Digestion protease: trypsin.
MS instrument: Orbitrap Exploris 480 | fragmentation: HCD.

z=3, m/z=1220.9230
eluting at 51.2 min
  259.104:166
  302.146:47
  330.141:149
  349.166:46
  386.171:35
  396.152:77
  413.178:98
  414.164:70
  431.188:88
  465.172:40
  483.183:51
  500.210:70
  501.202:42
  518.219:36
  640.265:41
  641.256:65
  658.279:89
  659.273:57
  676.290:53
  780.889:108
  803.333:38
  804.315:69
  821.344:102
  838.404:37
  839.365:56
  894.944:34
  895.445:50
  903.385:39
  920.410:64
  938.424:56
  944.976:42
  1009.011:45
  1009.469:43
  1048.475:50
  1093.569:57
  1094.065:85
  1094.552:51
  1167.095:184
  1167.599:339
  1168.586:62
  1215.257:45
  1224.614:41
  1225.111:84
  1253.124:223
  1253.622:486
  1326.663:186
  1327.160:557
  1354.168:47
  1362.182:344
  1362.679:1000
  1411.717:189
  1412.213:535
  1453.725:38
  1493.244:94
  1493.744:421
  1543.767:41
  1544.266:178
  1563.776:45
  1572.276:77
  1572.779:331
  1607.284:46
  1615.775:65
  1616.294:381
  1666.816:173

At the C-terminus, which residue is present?
R, that is, arginine.

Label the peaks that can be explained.
349.166: y3, 1048.475: y9, 780.889: y13 2+, 838.404: y14 2+, 894.944: y15 2+, 1093.569: y19 2+, 1167.095: y20 2+, 1224.614: y21 2+, 1253.124: y22 2+, 1326.663: y23 2+, 1362.182: y24 2+, 1411.717: y25 2+, 1493.244: y26 2+, 1543.767: y27 2+, 1572.276: y28 2+, 1615.775: y29 2+, 259.104: b3, 330.141: b4, 431.188: b5, 518.219: b6, 676.290: b8, 839.365: b9, 938.424: b10, 1009.469: b11, 1563.776: y28-NH3 2+, 1607.284: y29-NH3 2+, 413.178: b5-H2O, 414.164: b5-NH3, 500.210: b6-H2O, 501.202: b6-NH3, 658.279: b8-H2O, 659.273: b8-NH3, 821.344: b9-H2O, 920.410: b10-H2O, 302.146: a4, 1215.257: prec-NH3 3+, 895.445: y15 2+ 13C, 1094.065: y19 2+ 13C, 1167.599: y20 2+ 13C, 1225.111: y21 2+ 13C, 1253.622: y22 2+ 13C, 1327.160: y23 2+ 13C, 1362.679: y24 2+ 13C, 1412.213: y25 2+ 13C

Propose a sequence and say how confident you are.
SGNATSGTYVAFGDFGLQVLDRGWITNNQIEACR
Match confidence: 0.99

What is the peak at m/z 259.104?
m/z 259.104: b3, the first 3 residues (SGN), charge 1+.

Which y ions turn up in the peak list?
y3, y9, y13, y14, y15, y19, y20, y21, y22, y23, y24, y25, y26, y27, y28 and y29.